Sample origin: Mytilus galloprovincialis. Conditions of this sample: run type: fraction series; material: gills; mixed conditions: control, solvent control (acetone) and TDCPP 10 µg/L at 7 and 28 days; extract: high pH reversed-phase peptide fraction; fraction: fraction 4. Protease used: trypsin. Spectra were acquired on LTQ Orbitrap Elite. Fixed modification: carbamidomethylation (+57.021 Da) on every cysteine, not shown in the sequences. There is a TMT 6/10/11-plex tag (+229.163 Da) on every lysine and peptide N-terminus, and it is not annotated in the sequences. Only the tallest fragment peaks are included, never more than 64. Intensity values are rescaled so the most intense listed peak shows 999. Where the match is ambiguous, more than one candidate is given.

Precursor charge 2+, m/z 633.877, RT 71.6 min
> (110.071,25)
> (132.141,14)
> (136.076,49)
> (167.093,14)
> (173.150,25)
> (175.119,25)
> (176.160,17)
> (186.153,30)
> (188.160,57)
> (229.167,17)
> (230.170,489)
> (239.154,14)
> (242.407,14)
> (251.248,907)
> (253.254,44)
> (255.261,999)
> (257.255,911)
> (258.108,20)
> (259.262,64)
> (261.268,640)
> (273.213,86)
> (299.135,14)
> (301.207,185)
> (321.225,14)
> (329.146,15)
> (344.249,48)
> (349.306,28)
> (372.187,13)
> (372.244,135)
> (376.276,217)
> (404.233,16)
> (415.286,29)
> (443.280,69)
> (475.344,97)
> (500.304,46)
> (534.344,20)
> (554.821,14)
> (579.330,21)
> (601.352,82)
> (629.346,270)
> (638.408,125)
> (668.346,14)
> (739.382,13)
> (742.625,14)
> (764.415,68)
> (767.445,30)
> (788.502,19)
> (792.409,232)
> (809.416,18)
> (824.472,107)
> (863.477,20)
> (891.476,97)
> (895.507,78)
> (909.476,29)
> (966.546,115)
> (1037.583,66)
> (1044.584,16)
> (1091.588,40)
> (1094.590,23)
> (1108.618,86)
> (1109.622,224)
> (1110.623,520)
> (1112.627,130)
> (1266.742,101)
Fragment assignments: 230.170 cleaved tag, 629.346 b5, 792.409 b6, 376.276 y1, 301.207 b1, 372.244 b2, 638.408 y3, 966.546 y7, 824.472 y5, 1266.742 parent, 475.344 y2, 891.476 b7, 273.213 a1, 601.352 a5, 895.507 y6, 443.280 b3, 764.415 a6, 136.076 immonium Y, 344.249 a2, 500.304 b4, 767.445 y4, 415.286 a3, 863.477 a7, 258.108 internal AGE, 329.146 internal AAGE
Interpretation: AAAGEYVK
Conf.: 99%
Could also be: none
Mods: only the fixed ones
Calculated monoisotopic mass: 1265.7385 Da
Share of listed intensity explained: 35%
Observed mass: 1265.739 Da